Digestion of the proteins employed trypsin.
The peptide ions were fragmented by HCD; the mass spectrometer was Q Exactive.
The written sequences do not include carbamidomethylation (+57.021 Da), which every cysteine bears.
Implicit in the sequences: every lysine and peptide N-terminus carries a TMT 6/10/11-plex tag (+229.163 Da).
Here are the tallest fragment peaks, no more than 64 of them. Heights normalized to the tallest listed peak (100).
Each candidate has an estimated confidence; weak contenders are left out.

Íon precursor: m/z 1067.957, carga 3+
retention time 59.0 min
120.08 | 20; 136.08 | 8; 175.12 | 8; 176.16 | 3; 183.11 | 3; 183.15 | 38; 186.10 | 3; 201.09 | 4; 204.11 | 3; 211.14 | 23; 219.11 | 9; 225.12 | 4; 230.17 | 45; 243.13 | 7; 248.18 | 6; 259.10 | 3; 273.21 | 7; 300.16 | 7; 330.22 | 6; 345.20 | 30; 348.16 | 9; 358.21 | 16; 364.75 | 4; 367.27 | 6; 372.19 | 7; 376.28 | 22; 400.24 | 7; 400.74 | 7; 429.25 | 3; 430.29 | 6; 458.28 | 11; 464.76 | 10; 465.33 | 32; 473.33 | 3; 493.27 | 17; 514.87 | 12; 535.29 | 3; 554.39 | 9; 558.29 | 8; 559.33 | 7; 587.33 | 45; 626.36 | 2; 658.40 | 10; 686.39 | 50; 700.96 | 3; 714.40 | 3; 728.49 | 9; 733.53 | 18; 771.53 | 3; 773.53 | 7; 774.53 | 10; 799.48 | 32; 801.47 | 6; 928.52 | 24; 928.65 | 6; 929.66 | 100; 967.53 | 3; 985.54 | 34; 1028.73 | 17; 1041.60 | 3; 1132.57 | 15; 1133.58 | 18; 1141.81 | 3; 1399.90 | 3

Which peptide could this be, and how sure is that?
1. DIEVLEGM[+15.9949]PLFAELSGNLVPVKK (firm, 99%)

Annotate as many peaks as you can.
m/z 929.66: y4
m/z 686.39: b4
m/z 587.33: b3
m/z 230.17: whole tag
m/z 183.15: PL-CO internal
m/z 985.54: b7
m/z 465.33: y4²⁺
m/z 799.48: b5
m/z 345.20: b1
m/z 928.52: b6
m/z 211.14: PL internal
m/z 376.28: y1
m/z 120.08: imm(F)
m/z 733.53: y2
m/z 1133.58: b8+i
m/z 1028.73: y5
m/z 358.21: PLF internal
m/z 1132.57: b8
m/z 514.87: y5²⁺
m/z 458.28: b2
m/z 658.40: a4
m/z 554.39: PVK internal
m/z 348.16: FAE internal
m/z 219.11: FA internal
m/z 558.29: PLFAE internal
m/z 372.19: LSGN internal
m/z 300.16: LEG internal
m/z 243.13: IE internal
m/z 559.33: a3
m/z 430.29: a2
m/z 367.27: y2²⁺
m/z 201.09: AE internal
m/z 225.12: IE-H2O internal
m/z 259.10: SGN internal
m/z 967.53: b7-H2O
m/z 1399.90: y9
m/z 1141.81: y6
m/z 429.25: PLFA internal

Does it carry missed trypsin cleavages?
Number missed: 1, directly after K22.

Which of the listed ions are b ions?
b1, b2, b3, b4, b5, b6, b7 and b8.

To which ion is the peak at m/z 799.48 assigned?
m/z 799.48 is due to b5, that is, the first 5 residues (DIEVL), charge 1+.